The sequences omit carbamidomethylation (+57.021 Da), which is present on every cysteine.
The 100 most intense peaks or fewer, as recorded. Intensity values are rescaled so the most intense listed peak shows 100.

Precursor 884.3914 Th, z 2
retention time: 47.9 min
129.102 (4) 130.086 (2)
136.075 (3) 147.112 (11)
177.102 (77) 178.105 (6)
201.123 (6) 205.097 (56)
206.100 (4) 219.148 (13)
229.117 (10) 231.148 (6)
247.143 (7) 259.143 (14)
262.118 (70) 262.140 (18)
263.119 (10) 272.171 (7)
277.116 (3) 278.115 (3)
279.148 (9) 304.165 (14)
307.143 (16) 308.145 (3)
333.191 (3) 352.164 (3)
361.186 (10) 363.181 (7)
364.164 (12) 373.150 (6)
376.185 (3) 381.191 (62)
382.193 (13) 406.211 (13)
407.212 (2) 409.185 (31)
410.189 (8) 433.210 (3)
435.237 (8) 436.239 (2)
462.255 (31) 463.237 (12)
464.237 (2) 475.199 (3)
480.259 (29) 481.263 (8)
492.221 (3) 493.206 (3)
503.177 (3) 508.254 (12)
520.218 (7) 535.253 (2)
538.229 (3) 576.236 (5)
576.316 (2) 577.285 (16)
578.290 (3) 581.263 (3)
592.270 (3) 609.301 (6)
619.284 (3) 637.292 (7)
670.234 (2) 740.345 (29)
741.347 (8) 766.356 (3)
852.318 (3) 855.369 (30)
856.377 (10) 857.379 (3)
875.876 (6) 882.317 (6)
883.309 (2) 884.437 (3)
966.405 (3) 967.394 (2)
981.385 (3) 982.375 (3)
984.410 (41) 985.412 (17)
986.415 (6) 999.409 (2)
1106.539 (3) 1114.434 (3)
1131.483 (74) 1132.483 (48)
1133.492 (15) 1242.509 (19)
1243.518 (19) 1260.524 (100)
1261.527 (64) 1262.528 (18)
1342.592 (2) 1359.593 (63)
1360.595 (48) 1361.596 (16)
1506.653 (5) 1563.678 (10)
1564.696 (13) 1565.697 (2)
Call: GFGFVEFEDYDTVDK
Match probability: 99%
Molecular formula: C82H110N16O28
Monoisotopic mass: 1766.7675 Da
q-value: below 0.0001
Protein match: RRM domain-containing protein (NEZAVI_LOCUS13543, A0A9P0HP84)
Position in protein: 147-161
Observed mass: 1766.768 Da
Fragment annotation:
| m/z | ion |
|---|---|
| 129.102 | y1-H2O |
| 130.086 | y1-NH3 |
| 136.075 | immonium Y |
| 147.112 | y1 |
| 177.102 | a2 |
| 178.105 | a2 isotope |
| 201.123 | internal TV |
| 205.097 | b2 |
| 206.100 | b2 isotope |
| 219.148 | internal FV-CO |
| 229.117 | internal VE |
| 247.143 | internal FV |
| 262.118 | b3 |
| 262.140 | y2 |
| 263.119 | b3 isotope |
| 277.116 | internal EF |
| 304.165 | internal GFV |
| 352.164 | internal FGF |
| 376.185 | internal FVE |
| 381.191 | a4 |
| 382.193 | a4 isotope |
| 409.185 | b4 |
| 410.189 | b4 isotope |
| 433.210 | internal GFVE |
| 462.255 | y4 |
| 480.259 | a5 |
| 481.263 | a5 isotope |
| 508.254 | b5 |
| 577.285 | y5 |
| 578.290 | y5 isotope |
| 609.301 | a6 |
| 619.284 | b6-H2O |
| 637.292 | b6 |
| 740.345 | y6 |
| 741.347 | y6 isotope |
| 766.356 | b7-H2O |
| 855.369 | y7 |
| 856.377 | y7 isotope |
| 857.379 | y7 2nd isotope |
| 875.876 | prec-NH3++ |
| 966.405 | y8-H2O |
| 967.394 | y8-NH3 |
| 984.410 | y8 |
| 985.412 | y8 isotope |
| 986.415 | y8 2nd isotope |
| 1131.483 | y9 |
| 1132.483 | y9 isotope |
| 1133.492 | y9 2nd isotope |
| 1242.509 | y10-H2O |
| 1243.518 | y10-H2O isotope |
| 1260.524 | y10 |
| 1261.527 | y10 isotope |
| 1262.528 | y10 2nd isotope |
| 1359.593 | y11 |
| 1360.595 | y11 isotope |
| 1361.596 | y11 2nd isotope |
| 1506.653 | b13 |
| 1563.678 | y13 |

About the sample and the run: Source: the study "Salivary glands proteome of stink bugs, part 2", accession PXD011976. The material is from Nezara viridula. Salivary glands from four mature females dissected, crushed and sonicated in extraction buffer; reduced, alkylated, cleaned up with a 2D Clean-Up Kit, digested in solution with trypsin; LC-MS/MS on Q Exactive Plus, positive ion mode. The sample: material: salivary glands; sex and stage: mature female; extract: soluble protein extract, trypsin digest. Peptides were produced with trypsin as the protease. Data acquired on Q Exactive Plus.